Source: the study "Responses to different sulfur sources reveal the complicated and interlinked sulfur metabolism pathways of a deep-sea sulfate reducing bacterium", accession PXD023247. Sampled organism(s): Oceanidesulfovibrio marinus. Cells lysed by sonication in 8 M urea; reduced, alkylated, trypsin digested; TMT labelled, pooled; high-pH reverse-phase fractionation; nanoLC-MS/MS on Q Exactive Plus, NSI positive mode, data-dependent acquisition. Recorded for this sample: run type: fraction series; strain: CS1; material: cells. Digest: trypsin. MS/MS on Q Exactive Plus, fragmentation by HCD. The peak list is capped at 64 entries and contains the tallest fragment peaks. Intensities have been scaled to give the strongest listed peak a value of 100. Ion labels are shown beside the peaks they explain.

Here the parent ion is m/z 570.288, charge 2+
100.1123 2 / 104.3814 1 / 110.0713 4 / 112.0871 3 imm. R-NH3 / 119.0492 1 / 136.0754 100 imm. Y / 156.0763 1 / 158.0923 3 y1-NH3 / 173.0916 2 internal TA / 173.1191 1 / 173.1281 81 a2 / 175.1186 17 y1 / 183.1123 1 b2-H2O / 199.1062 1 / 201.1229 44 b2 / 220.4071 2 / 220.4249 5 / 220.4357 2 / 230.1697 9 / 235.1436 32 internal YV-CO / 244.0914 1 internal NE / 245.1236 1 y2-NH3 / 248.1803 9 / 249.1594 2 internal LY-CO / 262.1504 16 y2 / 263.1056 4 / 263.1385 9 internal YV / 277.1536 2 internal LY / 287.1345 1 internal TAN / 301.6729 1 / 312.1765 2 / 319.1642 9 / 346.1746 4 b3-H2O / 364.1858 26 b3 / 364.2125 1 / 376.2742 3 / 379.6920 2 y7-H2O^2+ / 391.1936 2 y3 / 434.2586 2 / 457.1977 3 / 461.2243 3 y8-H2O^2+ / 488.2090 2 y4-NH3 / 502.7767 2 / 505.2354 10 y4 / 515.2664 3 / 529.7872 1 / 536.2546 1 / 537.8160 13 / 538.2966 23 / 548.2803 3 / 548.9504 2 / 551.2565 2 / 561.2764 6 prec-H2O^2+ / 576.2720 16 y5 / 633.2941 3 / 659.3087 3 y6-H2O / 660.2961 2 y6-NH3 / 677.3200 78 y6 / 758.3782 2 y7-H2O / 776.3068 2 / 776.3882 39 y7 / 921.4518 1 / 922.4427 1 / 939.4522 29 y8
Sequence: SLYVTANESR
Chance of being right: 0.99
Modifications: none | Elemental formula: C48H78N14O18 | Order taken from the database: S1-L2